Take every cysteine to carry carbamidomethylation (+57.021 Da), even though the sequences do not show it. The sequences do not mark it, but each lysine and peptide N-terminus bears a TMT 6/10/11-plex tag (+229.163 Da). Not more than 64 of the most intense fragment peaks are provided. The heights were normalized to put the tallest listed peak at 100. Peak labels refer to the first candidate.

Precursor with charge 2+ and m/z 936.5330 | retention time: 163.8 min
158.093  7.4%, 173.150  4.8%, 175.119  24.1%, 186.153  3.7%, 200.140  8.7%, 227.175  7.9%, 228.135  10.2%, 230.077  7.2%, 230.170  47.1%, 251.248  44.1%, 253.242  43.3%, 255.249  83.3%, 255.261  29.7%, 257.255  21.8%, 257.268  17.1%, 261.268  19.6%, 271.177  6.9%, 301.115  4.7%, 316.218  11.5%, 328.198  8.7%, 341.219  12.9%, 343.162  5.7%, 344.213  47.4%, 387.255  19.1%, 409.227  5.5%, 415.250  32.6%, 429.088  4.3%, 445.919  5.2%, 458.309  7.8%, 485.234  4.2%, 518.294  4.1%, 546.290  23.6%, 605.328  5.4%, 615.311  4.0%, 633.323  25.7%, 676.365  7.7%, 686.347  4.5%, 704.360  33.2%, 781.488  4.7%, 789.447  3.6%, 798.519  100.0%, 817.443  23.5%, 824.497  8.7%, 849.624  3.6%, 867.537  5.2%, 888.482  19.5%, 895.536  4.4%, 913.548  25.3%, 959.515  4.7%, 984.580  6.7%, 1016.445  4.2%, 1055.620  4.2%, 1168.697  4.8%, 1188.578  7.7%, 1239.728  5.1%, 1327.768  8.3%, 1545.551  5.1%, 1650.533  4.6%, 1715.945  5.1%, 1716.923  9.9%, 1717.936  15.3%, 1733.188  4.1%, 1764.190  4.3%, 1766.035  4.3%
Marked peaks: {"y1": 175.119, "y4": 458.309, "y7": 798.519, "y8": 913.548, "y9": 984.580, "y10": 1055.620, "y11": 1168.697, "b1": 344.213, "b2": 415.250, "b3": 546.290, "b4": 633.323, "b5": 704.360, "b6": 817.443, "b7": 888.482, "b8": 959.515, "b10": 1188.578, "y1-NH3": 158.093, "y2-NH3": 271.177, "y3-NH3": 328.198, "y7-NH3": 781.488, "b4-H2O": 615.311, "b5-H2O": 686.347, "a1": 316.218, "a2": 387.255, "a3": 518.294, "a4": 605.328, "a5": 676.365, "a6": 789.447, "internal-NL-CO": 200.140, "internal-LL": 227.175, "internal-NL": 228.135, "internal-N[Deamidated]N": 230.077, "internal-AN[Deamidated]N": 301.115, "internal-NLL": 341.219, "internal-N[Deamidated]NL": 343.162, "cleaved tag": 230.170}
Ranking: {"NAMSALAAN[Deamidated]NLLLGLR": 0.98}
Calculated mass: 1871.0502 Da
Mass error: +0.7 ppm
Bonds covered: 12 of 15
Taxon: Cyprinodon variegatus
Precursor neutral mass: 1871.051 Da
Stretches of unproven order: L13-L15

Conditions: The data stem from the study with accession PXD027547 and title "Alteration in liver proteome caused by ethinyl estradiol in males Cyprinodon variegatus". Sample organism: Cyprinodon variegatus. Conditions of this sample: run type: fraction series; material: liver; sex: male; TMT mix: 5 ethinyl estradiol 100 ng/L pools and 5 solvent control (DMSO) pools; time: 7 days exposure. Digested with trypsin. Instrument | LTQ Orbitrap Elite.